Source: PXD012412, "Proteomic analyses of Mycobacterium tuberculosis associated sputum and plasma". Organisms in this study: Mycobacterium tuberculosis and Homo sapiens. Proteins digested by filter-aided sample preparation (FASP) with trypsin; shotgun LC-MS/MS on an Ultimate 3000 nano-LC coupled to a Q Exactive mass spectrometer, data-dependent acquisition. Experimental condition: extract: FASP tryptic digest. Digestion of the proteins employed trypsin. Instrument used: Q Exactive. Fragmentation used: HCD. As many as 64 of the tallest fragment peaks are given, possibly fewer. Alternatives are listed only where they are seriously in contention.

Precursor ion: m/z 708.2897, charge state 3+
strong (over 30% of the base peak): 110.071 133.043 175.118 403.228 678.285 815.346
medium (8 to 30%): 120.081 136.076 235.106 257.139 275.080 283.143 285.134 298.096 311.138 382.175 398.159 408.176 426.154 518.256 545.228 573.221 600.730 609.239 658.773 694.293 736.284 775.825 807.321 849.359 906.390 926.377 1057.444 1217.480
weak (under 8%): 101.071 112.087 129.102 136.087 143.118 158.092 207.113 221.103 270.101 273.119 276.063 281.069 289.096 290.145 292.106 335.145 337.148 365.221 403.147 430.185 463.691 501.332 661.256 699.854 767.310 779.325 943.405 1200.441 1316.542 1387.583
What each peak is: 101.071 is a(2); 110.071 is immonium H; 112.087 is immonium R-NH3; 120.081 is immonium F; 133.043 is immonium C(cam); 136.076 is immonium Y; 158.092 is y(1)-NH3; 175.118 is y(1); 207.113 is internal YA-CO; 235.106 is internal YA; 257.139 is internal HF-CO; 270.101 is internal C[Carbamidomethyl]H-CO; 273.119 is y(2)-NH3; 275.080 is internal C[Carbamidomethyl]N; 276.063 is internal C[Carbamidomethyl]D; 283.143 is internal FY-CO; 285.134 is internal HF; 289.096 is b(3); 290.145 is y(2); 298.096 is internal C[Carbamidomethyl]H; 311.138 is internal FY; 382.175 is internal FYA; 398.159 is a(4); 403.228 is y(3); 408.176 is y(6)++; 426.154 is b(4); 463.691 is y(7)-NH3++; 518.256 is y(4); 545.228 is a(5); 573.221 is b(5); 600.730 is y(9)-NH3++; 609.239 is y(9)++; 658.773 is y(10)++; 661.256 is y(5)-NH3; 678.285 is y(5); 694.293 is y(11)++; 736.284 is b(6); 767.310 is y(12)-NH3++; 775.825 is y(12)++; 779.325 is a(7); 807.321 is b(7); 815.346 is y(6); 849.359 is y(13)++; 906.390 is b(8); 926.377 is y(7)-NH3; 943.405 is y(7); 1057.444 is y(8); 1200.441 is y(9)-NH3; 1217.480 is y(9); 1316.542 is y(10); 1387.583 is y(11)
Best candidate: AGC[Carbamidomethyl]HFYAVC[Carbamidomethyl]NQHC[Carbamidomethyl]DIDR 99%
Modified residues: carbamidomethylation on C3, carbamidomethylation on C9 and carbamidomethylation on C13; Precursor mass error: -4.5 ppm; Measured neutral mass: 2121.847 Da